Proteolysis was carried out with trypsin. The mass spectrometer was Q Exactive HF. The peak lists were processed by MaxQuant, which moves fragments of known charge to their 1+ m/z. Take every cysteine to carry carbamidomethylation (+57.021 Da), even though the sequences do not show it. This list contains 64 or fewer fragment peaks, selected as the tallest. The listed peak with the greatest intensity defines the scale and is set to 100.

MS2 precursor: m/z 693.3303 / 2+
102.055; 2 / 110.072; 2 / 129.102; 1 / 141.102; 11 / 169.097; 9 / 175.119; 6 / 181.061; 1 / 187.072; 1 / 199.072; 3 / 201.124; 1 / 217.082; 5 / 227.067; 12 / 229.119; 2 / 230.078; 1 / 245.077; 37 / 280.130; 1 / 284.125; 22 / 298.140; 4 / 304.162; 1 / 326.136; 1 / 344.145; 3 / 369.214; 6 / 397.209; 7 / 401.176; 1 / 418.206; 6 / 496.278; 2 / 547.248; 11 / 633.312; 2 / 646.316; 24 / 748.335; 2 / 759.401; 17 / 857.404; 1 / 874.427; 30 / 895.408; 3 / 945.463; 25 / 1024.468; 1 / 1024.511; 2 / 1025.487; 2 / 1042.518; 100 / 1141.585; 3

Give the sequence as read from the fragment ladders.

For the precursor at m/z 693.3303 in charge state 2+, the neutral mass is 1384.646 Da.

Beginning at water plus a proton (19.018), read the y ions from the C-terminus:
y1 175.119: +156.101 = R
y2 304.162: +129.043 = E
y3 418.206: +114.044 = N
y4 547.248: +129.042 = E
y5 646.316: +99.068 = V
y6 759.401: +113.085 = L/I
y7 874.427: +115.026 = D
y8 945.463: +71.036 = A
y9 1042.518: +97.055 = P
y10 1141.585: +99.067 = V
From the end of the y ladder to the whole peptide (MH+): 244.07 = possibly D + E, or M(+15.99) + P

Start at 1.007 (a proton) and follow the b series from the N-terminus:
b2 245.077: +244.070 = possibly D + E, or M(+15.99) + P
b3 344.145: +99.068 = V

These singly charged ions give only part of the sequence: [gap 244.070]VPADLVENER. I and L are not distinguished.

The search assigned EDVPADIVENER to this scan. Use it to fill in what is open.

The gap of 244.070 is ED, calculated 244.070.
Its calculated mass is 1384.647 Da, and the precursor gives 1384.646.

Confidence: high
Labelled peaks: 1042.518 (y9), 245.077 (b2), 874.427 (y7), 945.463 (y8), 646.316 (y5), 284.125 (int. PAD), 759.401 (y6), 227.067 (b2-H2O), 547.248 (y4), 141.102 (int. PA-CO), 169.097 (int. PA), 397.209 (int. PADI), 175.119 (y1), 418.206 (y3), 217.082 (a2), 1141.585 (y10), 344.145 (b3), 496.278 (int. PADIV), 1025.487 (y9-NH3), 102.055 (a1), 1024.511 (y9-H2O), 229.119 (int. DI), 201.124 (int. DI-CO), 304.162 (y2), 187.072 (int. AD), 326.136 (b3-H2O), 401.176 (y3-NH3), 857.404 (y7-NH3)